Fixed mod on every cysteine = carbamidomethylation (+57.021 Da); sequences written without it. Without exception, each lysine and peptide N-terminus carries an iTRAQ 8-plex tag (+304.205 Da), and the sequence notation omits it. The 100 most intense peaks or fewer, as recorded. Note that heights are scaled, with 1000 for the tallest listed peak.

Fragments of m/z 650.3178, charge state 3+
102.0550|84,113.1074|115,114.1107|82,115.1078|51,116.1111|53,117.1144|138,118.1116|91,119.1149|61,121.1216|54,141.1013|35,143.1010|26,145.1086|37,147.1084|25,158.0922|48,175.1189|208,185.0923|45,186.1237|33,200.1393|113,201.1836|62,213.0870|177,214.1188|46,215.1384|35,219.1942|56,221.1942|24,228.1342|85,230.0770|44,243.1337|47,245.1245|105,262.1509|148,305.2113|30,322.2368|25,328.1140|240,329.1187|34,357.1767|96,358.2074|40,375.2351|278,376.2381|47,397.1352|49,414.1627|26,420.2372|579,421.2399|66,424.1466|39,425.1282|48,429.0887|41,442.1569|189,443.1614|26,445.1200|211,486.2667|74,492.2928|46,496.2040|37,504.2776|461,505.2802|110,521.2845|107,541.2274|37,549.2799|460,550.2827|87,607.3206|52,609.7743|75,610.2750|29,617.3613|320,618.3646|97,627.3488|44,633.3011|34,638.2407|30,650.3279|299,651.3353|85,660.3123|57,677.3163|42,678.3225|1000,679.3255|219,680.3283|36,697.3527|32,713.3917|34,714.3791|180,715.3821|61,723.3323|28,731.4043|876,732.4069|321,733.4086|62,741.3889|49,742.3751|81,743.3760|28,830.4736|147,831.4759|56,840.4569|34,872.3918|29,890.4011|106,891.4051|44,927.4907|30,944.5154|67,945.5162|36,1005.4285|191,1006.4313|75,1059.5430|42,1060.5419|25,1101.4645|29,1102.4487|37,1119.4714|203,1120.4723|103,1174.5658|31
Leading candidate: DEEPDDNVNIEISR [almost certain, 99%]
PTMs: only the fixed ones; Formula: C73[13C]7H129N22[15N]O33; Error: -0.6 ppm; Intensity explained: 84%; Neutral mass: 1947.932 Da; Stretches of unproven order: none
Annotation:
- 175.1189: y1
- 262.1509: y2
- 375.2351: y3
- 504.2776: y4
- 617.3613: y5
- 731.4043: y6
- 830.4736: y7
- 944.5154: y8
- 1059.5430: y9
- 1174.5658: y10
- 420.2372: b1
- 549.2799: b2
- 678.3225: b3
- 890.4011: b5
- 1005.4285: b6
- 1119.4714: b7
- 158.0922: y1-17
- 245.1245: y2-17
- 358.2074: y3-17
- 486.2667: y4-18
- 713.3917: y6-18
- 714.3791: y6-17
- 927.4907: y8-17
- 660.3123: b3-18
- 872.3918: b5-18
- 1101.4645: b7-18
- 1102.4487: b7-17
- 521.2845: a2
- 185.0923: internal PD-28
- 186.1237: internal NV-28
- 200.1393: internal NI-28
- 213.0870: internal PD
- 214.1188: internal NV
- 215.1384: internal IE-28
- 228.1342: internal NI
- 230.0770: internal DN
- 243.1337: internal IE
- 328.1140: internal PDD
- 357.1767: internal NIE
- 442.1569: internal PDDN
- 541.2274: internal PDDNV
- 102.0550: imm E
- 305.2113: intact tag
- 113.1074: reporter
- 114.1107: reporter
- 115.1078: reporter
- 116.1111: reporter
- 117.1144: reporter
- 118.1116: reporter
- 119.1149: reporter
- 121.1216: reporter
- 329.1187: internal PDD isotope
- 376.2381: y3 isotope
- 421.2399: b1 isotope
- 443.1614: internal PDDN isotope
- 505.2802: y4 isotope
- 550.2827: b2 isotope
- 618.3646: y5 isotope
- 679.3255: b3 isotope
- 680.3283: b3 2nd isotope
- 715.3821: y6-17 isotope
- 732.4069: y6 isotope
- 733.4086: y6 2nd isotope
- 831.4759: y7 isotope
- 891.4051: b5 isotope
- 945.5162: y8 isotope
- 1006.4313: b6 isotope
- 1060.5419: y9 isotope
- 1120.4723: b7 isotope

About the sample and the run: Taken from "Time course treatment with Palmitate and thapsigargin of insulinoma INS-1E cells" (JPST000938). The sample is from Rattus rattus. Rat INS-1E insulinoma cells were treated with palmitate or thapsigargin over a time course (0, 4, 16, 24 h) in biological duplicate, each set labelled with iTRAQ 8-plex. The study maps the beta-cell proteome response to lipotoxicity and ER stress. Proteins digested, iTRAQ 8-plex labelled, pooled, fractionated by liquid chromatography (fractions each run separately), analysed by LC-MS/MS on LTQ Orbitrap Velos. Recorded for this sample: material: INS-1E insulinoma cells; strain: INS-1E. Digest: trypsin. Instrument: LTQ Orbitrap Velos, HCD.